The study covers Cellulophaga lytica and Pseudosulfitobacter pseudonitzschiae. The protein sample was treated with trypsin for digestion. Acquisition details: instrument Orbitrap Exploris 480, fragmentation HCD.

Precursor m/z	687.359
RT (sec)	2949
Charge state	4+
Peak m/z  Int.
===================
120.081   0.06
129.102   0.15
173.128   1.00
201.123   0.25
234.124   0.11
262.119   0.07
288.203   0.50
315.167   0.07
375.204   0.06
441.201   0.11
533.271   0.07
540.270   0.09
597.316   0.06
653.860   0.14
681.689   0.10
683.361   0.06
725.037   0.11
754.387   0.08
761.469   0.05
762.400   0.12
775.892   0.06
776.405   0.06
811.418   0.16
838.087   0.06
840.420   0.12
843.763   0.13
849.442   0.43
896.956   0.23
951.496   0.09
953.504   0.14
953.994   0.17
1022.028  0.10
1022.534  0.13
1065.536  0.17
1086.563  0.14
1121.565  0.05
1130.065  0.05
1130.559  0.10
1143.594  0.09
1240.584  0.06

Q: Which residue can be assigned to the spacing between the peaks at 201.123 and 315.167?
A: A difference of 114.044 is observed; it matches asparagine (N), residue mass 114.043.

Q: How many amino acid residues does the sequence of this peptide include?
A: 23 residues long.

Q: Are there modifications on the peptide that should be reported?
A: The answer is no.

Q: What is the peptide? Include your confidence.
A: SLNFIEHIIEEDLKNGFSKEDLR (99%)

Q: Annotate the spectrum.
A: a(2) (173.128); y(2) (288.203); y(21)^3 (849.442); b(2) (201.123); y(15)^2 (896.956); y(9) (1065.536); y(20)^3 (811.418); y(18)^2 (1086.563); y(16)^2 (953.504); y(11)^2 (653.860); y(17)^2 M+1 (1022.534); y(19)^3 (762.400); y(14)^2 (840.420); internal NF-CO (234.124); y(17)^3 (681.689); y(17)^2 (1022.028); y(8) (951.496); internal NF (262.119); b(3) (315.167); y(9)^2 (533.271); internal LNF (375.204); y(13)^2 (775.892); Imm-F (120.081); y(10)^2 (597.316)

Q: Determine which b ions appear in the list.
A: b2 and b3.

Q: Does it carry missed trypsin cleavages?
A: Number missed: 2, directly after K14 and K19.

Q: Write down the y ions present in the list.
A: y2, y8, y9, y10, y11, y13, y14, y15, y16, y17, y18, y19, y20 and y21.